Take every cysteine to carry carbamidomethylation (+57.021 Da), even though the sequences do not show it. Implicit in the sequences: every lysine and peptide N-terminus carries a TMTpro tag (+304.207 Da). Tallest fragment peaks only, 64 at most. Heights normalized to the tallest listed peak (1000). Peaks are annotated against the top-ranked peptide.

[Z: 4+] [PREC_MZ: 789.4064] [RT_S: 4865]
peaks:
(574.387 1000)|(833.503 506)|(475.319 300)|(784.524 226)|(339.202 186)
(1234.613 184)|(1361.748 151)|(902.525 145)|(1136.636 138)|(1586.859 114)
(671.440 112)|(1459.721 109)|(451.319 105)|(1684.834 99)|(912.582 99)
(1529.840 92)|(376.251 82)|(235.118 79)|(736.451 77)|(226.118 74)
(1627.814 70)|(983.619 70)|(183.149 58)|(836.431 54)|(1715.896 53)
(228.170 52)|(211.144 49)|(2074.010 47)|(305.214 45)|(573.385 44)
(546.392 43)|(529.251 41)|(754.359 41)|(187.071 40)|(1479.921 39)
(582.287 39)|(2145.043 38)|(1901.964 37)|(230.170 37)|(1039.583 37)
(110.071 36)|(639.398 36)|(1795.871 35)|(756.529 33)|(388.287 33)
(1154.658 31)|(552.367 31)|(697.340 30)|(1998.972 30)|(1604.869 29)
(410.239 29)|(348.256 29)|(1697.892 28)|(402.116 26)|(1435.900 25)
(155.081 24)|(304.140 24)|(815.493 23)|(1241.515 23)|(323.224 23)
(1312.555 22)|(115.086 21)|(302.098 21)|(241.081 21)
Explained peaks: 451.319 is y1 +K, 552.367 is y2 +T, 639.398 is y3 +S, 736.451 is y4 +P, 833.503 is y5 +P, 1234.613 is y8 +PHS[Phospho], 1459.721 is y10 +PQ, 1627.814 is y12 +PA, 1684.834 is y13 +G, 376.251 is b1 +A, 475.319 is b2 +V, 574.387 is b3 +V, 671.440 is b4 +P, 784.524 is b5 +L, 912.582 is b6 +Q, 983.619 is b7 +A, 815.493 is y5-H2O, 902.525 is y6-H3PO4, 1039.583 is y7-H3PO4, 1136.636 is y8-H3PO4, 1361.748 is y10-H3PO4, 1529.840 is y12-H3PO4, 1586.859 is y13-H3PO4, 1715.896 is y14-H3PO4, 1795.871 is y14-H2O, 1901.964 is y16-H3PO4, 2074.010 is y18-H3PO4, 2145.043 is y19-H3PO4, 348.256 is a1, 546.392 is a3, 756.529 is a5, 155.081 is int. GP, 183.149 is int. PL-CO, 187.071 is int. GE, 211.144 is int. PL, 226.118 is int. PQ, 235.118 is int. PH, 302.098 is int. DGE, 339.202 is int. PLQ, 402.116 is int. PHS[Phospho], 410.239 is int. PLQA, 582.287 is int. PLQAGD, 110.071 is imm. H, 305.214 is whole tag
Proposed peptide: AVVPLQAGDGEEGPAPQPHS[Phospho]PPSTK
Conf.: 0.99
Modified residues: phosphorylation on S20 | Elemental formula: C123[13C]14H219N32[15N]4O46P | Calculated monoisotopic mass: 3153.5993 Da | Precursor error: -0.9 ppm | Explained intensity: 88% | Bond coverage: 16 of 24 | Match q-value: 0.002 | Observed mass: 3153.596 Da | Termini: one end was not made by the enzyme | Residues whose order the peaks leave open: G8-E12, P14-A15, P16-Q17, P18-S20

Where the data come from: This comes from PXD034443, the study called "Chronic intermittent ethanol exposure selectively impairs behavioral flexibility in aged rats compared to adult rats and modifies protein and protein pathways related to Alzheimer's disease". Organism of origin: Rattus norvegicus. enzyme=trypsin. The peptides were measured on Q Exactive HF.